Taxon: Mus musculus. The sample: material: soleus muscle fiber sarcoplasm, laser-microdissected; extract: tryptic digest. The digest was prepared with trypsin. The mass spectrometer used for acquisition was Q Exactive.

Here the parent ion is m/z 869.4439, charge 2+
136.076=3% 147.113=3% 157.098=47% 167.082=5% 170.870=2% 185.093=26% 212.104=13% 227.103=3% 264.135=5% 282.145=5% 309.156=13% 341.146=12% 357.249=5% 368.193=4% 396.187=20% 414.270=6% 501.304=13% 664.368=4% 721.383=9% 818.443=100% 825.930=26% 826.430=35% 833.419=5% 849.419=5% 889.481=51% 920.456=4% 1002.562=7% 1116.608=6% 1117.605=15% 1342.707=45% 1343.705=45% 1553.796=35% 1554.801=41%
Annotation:
| m/z | ion |
|---|---|
| 147.113 | y1 |
| 357.249 | y3 |
| 414.270 | y4 |
| 501.304 | y5 |
| 664.368 | y6 |
| 721.383 | y7 |
| 818.443 | y8 |
| 889.481 | y9 |
| 1002.562 | y10 |
| 1116.608 | y11 |
| 1342.707 | y13 |
| 1553.796 | y15 |
| 825.930 | y16^2 |
| 185.093 | b2 |
| 282.145 | b3 |
| 396.187 | b4 |
| 849.419 | b8 |
| 920.456 | b9 |
| 167.082 | b2-18 |
| 264.135 | b3-18 |
| 157.098 | a2 |
| 368.193 | a4 |
| 212.104 | int. PN |
| 227.103 | int. PE |
| 309.156 | int. PPN |
| 341.146 | int. NPE |
| 136.076 | Y immonium |
| 826.430 | y16^2+i |
| 1343.705 | y13+i |
| 1554.801 | y15+i |
Ranking:
* SPPNPENIAPGYSGPLK [firm, 99%]
Mods: none; Elemental formula: C78H120N20O25; Calculated mass: 1736.8733 Da; Error: -0.1 ppm; Share of listed intensity explained: 96%; Backbone bonds with an ion: 14 of 16; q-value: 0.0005; Organism: Mus musculus